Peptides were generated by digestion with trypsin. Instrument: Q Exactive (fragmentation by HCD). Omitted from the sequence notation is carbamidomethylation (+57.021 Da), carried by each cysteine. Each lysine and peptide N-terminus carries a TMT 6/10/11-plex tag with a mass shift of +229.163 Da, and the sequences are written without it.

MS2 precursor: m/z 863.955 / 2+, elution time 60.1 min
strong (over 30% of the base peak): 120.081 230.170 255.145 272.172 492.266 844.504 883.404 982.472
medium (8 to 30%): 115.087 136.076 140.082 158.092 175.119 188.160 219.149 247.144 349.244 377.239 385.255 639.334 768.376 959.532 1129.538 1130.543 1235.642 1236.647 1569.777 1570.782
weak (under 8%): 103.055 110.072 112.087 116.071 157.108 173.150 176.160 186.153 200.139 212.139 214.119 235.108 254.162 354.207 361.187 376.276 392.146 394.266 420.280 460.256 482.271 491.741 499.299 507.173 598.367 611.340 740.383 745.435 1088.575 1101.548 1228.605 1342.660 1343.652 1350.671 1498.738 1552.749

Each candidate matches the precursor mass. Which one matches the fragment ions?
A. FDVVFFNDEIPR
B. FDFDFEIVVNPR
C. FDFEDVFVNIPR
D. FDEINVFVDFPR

C, FDFEDVFVNIPR. The counts of b and y ions that match are 8 for A, 8 for B, 20 for C and 6 for D.

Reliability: high
Peak assignments: 112.087 = R-NH3 immonium, 120.081 = F immonium, 157.108 = y(1)-H2O, 158.092 = y(1)-NH3, 175.119 = y(1), 214.119 = internal-VN, 219.149 = internal-VF-CO, 230.170 = cleaved tag, 247.144 = internal-VF, 254.162 = y(2)-H2O, 255.145 = y(2)-NH3, 272.172 = y(2), 349.244 = a(1), 361.187 = internal-FVN, 377.239 = b(1), 385.255 = y(3), 392.146 = internal-DFE, 460.256 = internal-VFVN, 482.271 = y(4)-NH3, 492.266 = b(2), 499.299 = y(4), 507.173 = internal-DFED, 598.367 = y(5), 611.340 = a(3), 639.334 = b(3), 740.383 = a(4), 745.435 = y(6), 768.376 = b(4), 844.504 = y(7), 883.404 = b(5), 959.532 = y(8), 982.472 = b(6), 1088.575 = y(9), 1101.548 = a(7), 1129.538 = b(7), 1130.543 = b(7) 13C, 1228.605 = b(8), 1235.642 = y(10), 1236.647 = y(10) 13C, 1342.660 = b(9), 1343.652 = b(9) 13C, 1350.671 = y(11)